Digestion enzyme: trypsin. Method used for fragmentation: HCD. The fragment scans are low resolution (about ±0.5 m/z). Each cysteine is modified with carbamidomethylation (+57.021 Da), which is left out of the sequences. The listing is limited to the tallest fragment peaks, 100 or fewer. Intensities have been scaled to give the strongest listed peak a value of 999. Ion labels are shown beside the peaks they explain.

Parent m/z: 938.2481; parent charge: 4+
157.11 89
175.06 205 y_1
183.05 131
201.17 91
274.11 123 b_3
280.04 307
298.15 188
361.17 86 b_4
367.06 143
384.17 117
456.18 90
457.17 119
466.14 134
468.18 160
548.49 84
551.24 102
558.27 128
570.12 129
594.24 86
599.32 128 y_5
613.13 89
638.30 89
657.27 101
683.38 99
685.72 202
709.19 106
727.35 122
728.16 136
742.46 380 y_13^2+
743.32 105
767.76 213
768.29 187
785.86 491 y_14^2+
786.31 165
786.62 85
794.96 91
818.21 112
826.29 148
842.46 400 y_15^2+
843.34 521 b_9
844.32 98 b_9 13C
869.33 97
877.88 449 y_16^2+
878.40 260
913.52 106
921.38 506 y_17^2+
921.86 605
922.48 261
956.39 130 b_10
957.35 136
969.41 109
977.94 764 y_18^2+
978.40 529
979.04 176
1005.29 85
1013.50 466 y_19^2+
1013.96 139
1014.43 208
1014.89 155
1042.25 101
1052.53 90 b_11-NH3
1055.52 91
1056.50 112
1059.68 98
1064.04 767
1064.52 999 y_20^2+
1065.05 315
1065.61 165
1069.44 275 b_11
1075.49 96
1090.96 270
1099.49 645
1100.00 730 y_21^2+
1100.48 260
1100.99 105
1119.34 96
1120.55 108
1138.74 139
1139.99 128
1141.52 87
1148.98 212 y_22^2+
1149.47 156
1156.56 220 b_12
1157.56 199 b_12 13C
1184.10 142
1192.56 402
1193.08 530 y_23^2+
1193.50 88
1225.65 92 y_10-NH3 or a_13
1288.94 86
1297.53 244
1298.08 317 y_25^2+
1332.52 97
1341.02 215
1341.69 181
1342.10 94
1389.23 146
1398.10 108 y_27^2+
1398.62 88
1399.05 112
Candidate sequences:
1) SGESPTANVLLSPLSVATALSALSLGAEQRTESSIHR 99%
Modified residues: none
Chemical formula: C159H269N47O57
Mass error: +1.0 ppm
Backbone bonds with an ion: 19 of 36
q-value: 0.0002
Order taken from the database: S1-E3, P5-V9, P13-L14, L25-E32, S33-H36